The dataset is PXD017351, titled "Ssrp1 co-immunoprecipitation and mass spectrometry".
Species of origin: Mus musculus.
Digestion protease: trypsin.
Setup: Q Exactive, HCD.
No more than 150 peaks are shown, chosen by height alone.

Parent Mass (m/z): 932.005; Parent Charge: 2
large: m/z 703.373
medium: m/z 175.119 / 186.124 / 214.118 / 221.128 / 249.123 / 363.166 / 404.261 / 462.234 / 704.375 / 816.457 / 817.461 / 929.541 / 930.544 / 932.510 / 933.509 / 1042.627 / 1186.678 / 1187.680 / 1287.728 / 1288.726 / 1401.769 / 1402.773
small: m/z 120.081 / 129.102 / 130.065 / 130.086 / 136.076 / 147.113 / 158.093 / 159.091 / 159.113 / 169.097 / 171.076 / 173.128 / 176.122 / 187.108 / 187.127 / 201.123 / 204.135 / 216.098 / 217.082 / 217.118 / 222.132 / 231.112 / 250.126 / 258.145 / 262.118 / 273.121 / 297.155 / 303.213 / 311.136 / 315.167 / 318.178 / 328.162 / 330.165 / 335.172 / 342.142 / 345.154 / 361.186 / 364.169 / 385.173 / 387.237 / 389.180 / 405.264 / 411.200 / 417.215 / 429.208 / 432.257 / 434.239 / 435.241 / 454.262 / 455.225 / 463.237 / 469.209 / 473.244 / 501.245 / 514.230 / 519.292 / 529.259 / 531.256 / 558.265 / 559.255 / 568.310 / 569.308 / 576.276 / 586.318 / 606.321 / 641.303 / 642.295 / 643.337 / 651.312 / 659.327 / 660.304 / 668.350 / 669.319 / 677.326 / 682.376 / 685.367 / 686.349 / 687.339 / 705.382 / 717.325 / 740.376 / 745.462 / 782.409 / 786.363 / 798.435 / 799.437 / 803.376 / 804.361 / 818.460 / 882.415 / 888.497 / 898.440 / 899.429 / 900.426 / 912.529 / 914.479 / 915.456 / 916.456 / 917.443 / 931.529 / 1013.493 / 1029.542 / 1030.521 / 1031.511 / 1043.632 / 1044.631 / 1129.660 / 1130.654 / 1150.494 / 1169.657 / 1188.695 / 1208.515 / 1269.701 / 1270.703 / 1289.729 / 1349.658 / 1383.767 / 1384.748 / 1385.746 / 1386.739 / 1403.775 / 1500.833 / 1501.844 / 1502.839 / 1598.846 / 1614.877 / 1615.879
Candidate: TFNVNTGSLLLPSDTKR, high, 99%
Elemental formula: C81H135N23O27; Calculated mass: 1861.9898 Da; Intensity explained: 79%; Bond coverage: 15 of 16; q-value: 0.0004; Organism: Mus musculus; Measured neutral mass: 1861.995 Da
Marked peaks:
Imm-F: 120.08
y1-NH3: 158.09
int(SL-CO): 173.13
y1: 175.12
y1 M+1: 176.12
int(NV-CO): 186.12
int(NV-CO) M+1: 187.13
int(SL): 201.12
int(NV): 214.12
int(NT): 216.10
int(DT): 217.08
a2: 221.13
a2 M+1: 222.13
b2-H2O: 231.11
b2: 249.12
b2 M+1: 250.13
int(GSL): 258.15
int(FN): 262.12
int(NTG): 273.12
int(VNT-H2O): 297.16
y2: 303.21
int(VNT): 315.17
int(NVN): 328.16
a3: 335.17
b3-H2O: 345.15
int(FNV): 361.19
b3: 363.17
b3 M+1: 364.17
y3-NH3: 387.24
y3: 404.26
y3 M+1: 405.26
int(NVNT): 429.21
a4: 434.24
a4 M+1: 435.24
b4: 462.23
b4 M+1: 463.24
y4: 519.29
int(PSDTK): 529.26
b5-H2O: 558.27
b5-NH3: 559.26
b5: 576.28
y5: 606.32
b6-NH3: 660.30
b6: 677.33
y6-H2O: 685.37
y6-NH3: 686.35
y6: 703.37
y6 M+1: 704.38
y6 M+2: 705.38
b7-NH3: 717.33
y7-NH3: 799.44
y7: 816.46
y7 M+1: 817.46
y7 M+2: 818.46
b9-H2O: 916.46
b9-NH3: 917.44
y8: 929.54
y8 M+1: 930.54
b10-H2O: 1029.54
b10-NH3: 1030.52
y9: 1042.63
y9 M+1: 1043.63
y9 M+2: 1044.63
y10: 1129.66
y10 M+1: 1130.65
y11-NH3: 1169.66
y11: 1186.68
y11 M+1: 1187.68
y12: 1287.73
y12 M+1: 1288.73
y12 M+2: 1289.73
y13-H2O: 1383.77
y13-NH3: 1384.75
y13-NH3 M+1: 1385.75
y13-NH3 M+2: 1386.74
y13: 1401.77
y13 M+1: 1402.77
y13 M+2: 1403.78
y14: 1500.83
y14 M+1: 1501.84
y14 M+2: 1502.84
y15: 1614.88
y15 M+1: 1615.88